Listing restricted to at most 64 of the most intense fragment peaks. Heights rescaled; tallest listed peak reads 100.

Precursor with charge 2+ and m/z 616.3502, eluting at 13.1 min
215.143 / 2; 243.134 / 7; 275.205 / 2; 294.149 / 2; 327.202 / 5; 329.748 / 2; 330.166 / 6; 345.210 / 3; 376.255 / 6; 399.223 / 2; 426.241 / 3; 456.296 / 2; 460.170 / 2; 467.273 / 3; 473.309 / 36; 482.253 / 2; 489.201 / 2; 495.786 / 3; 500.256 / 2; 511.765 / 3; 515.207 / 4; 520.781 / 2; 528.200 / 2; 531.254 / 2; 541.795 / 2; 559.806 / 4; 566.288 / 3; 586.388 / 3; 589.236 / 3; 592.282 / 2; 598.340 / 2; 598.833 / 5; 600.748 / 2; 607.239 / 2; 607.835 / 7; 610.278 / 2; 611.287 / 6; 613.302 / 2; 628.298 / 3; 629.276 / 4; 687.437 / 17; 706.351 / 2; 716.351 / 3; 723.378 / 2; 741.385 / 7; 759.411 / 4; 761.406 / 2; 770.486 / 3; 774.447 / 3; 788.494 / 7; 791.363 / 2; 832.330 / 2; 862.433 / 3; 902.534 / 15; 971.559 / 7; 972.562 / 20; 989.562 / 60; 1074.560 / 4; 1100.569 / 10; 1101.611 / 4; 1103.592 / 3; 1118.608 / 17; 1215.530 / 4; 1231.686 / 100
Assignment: IESNTTIPTKK
How sure: 99%
Elemental formula: C53H94N14O19; Calculated monoisotopic mass: 1230.6820 Da; Matched intensity: 69%; Cleavages seen: 9 of 10; Source protein: Chaperone protein DnaK (dnaK, A5FGL1); Position in protein: 406-416; Measured neutral mass: 1230.686 Da
Labelled peaks: precursor 1231.69; y9 989.56; y4 473.31; y6 687.44; y10 1118.61; y8 902.53; y9-18 971.56; b2 243.13; y7 788.49; b7-18 741.39; precursor-17^2 607.84; y3 376.26; b3 330.17; internal PTK 327.20; b6-17 629.28; y10^2 559.81; y7-18 770.49; y5 586.39; b6-18 628.30; a2 215.14; y2 275.21

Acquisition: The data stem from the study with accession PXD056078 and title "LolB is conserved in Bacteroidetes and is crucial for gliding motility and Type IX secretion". Taxonomy: Flavobacterium johnsoniae. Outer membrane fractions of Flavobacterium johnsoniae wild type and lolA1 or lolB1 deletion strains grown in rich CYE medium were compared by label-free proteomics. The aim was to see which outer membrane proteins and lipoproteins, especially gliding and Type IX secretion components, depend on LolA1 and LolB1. The protease here was trypsin. The peptides were measured on timsTOF Pro.